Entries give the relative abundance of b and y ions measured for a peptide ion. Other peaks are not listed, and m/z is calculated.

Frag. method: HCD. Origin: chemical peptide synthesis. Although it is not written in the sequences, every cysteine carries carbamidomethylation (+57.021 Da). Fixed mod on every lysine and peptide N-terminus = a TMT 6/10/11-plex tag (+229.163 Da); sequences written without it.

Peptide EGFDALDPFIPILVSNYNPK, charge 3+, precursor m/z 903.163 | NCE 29
359.213 [2%] b1+
376.276 [12%] y1+
473.328 [69%] y2+
563.303 [2%] b3+
582.335 [1%] y8++
587.371 [23%] y3+
678.330 [10%] b4+
687.403 [10%] y10++
749.367 [13%] b5+
750.435 [15%] y4+
862.451 [16%] b6+
864.478 [14%] y5+
951.510 [37%] y6+
977.478 [100%] b7+
1050.578 [20%] y7+
1074.531 [2%] b8+
1146.628 [2%] y18++
1163.662 [8%] y8+
1221.599 [39%] b9+
1276.746 [2%] y9+
1334.683 [59%] b10+
1373.799 [33%] y10+
1544.820 [2%] b12+
1657.904 [1%] b13+

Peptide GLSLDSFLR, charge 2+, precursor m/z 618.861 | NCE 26
175.119 [24%] y1+
287.192 [4%] b1+
288.203 [2%] y2+
400.276 [5%] b2+
435.271 [1%] y3+
487.308 [3%] b3+
522.303 [94%] y4+
637.330 [3%] y5+
715.419 [100%] b5+
750.414 [2%] y6+
802.451 [8%] b6+
837.446 [6%] y7+
949.519 [19%] b7+
950.531 [11%] y8+
1062.603 [19%] b8+

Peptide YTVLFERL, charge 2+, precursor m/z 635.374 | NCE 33
132.102 [8%] y1+
288.203 [37%] y2+
393.234 [27%] b1+
494.281 [15%] b2+
564.314 [14%] y4+
569.827 [52%] b7++
593.350 [32%] b3+
677.398 [9%] y5+
706.434 [100%] b4+
776.466 [8%] y6+
853.502 [26%] b5+
877.514 [22%] y7+
982.545 [24%] b6+

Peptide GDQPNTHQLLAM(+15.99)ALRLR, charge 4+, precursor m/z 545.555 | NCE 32
175.119 [17%] y1+
279.198 [2%] y4++
402.219 [77%] b2+
423.753 [5%] y7++
446.599 [33%] y11+++
480.295 [28%] y8++
490.243 [20%] b7++
518.296 [6%] y13+++
530.277 [100%] b3+
536.837 [55%] y9++
550.647 [12%] y14+++
554.273 [30%] b8++
600.866 [84%] y10++
610.815 [15%] b9++
631.339 [10%] b15+++
667.357 [9%] b10++
669.033 [7%] b16+++
669.395 [41%] y11++
702.875 [8%] b11++
719.919 [24%] y12++
741.373 [22%] b5+
776.941 [9%] y13++
825.467 [8%] y14++
842.421 [24%] b6+

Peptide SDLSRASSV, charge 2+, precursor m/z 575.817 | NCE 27
205.118 [23%] y2+
292.150 [7%] y3+
317.202 [10%] b1+
363.187 [4%] y4+
394.727 [39%] b5++
430.245 [10%] b6++
432.229 [100%] b2+
473.761 [15%] b7++
517.277 [42%] b8++
545.313 [11%] b3+
606.321 [6%] y6+
632.345 [6%] b4+
719.405 [82%] y7+
834.432 [7%] y8+

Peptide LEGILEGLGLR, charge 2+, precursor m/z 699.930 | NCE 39
175.119 [91%] y1+
288.203 [5%] y2+
343.254 [64%] b1+
345.224 [12%] y3+
458.309 [6%] y4+
472.297 [55%] b2+
515.330 [100%] y5+
529.318 [38%] b3+
642.402 [69%] b4+
644.373 [11%] y6+
755.486 [42%] b5+
757.457 [22%] y7+
870.541 [7%] y8+
884.529 [34%] b6+
927.562 [51%] y9+
941.551 [46%] b7+
1054.635 [14%] b8+
1056.605 [44%] y10+
1111.656 [24%] b9+
1224.740 [15%] b10+

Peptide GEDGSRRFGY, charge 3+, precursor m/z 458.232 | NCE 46
182.081 [49%] y1+
239.103 [16%] y2+
287.192 [60%] b1+
416.234 [95%] b2+
421.717 [19%] y7++
479.230 [3%] y8++
531.261 [100%] b3+
542.272 [24%] y4+
588.283 [25%] b4+
675.315 [13%] b5+
831.416 [5%] b6+

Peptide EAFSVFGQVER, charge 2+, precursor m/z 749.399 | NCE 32
175.119 [64%] y1+
304.162 [7%] y2+
359.213 [60%] b1+
403.230 [2%] y3+
430.250 [37%] b2+
531.289 [3%] y4+
577.318 [34%] b3+
588.310 [14%] y5+
664.350 [45%] b4+
735.378 [36%] y6+
763.419 [100%] b5+
834.447 [19%] y7+
910.487 [42%] b6+
921.479 [57%] y8+
967.509 [27%] b7+
1068.547 [56%] y9+
1095.567 [46%] b8+
1139.584 [85%] y10+
1194.636 [20%] b9+
1323.678 [38%] b10+

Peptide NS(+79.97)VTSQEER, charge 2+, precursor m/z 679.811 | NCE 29
175.119 [75%] y1+
304.162 [100%] y2+
344.213 [30%] b1+
433.204 [9%] y3+
511.211 [24%] b2+
561.263 [10%] y4+
610.280 [7%] b3+
648.295 [33%] y5+
711.328 [12%] b4+
749.342 [43%] y6+
848.411 [71%] y7+
1015.409 [11%] y8+
1055.461 [36%] b7+
1184.503 [17%] b8+

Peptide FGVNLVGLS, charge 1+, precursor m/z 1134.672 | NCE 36
377.239 [22%] b1+
434.260 [43%] b2+
533.328 [29%] b3+
602.351 [3%] y6+
647.371 [100%] b4+
760.456 [41%] b5+
859.524 [13%] b6+
916.545 [15%] b7+
1029.629 [2%] b8+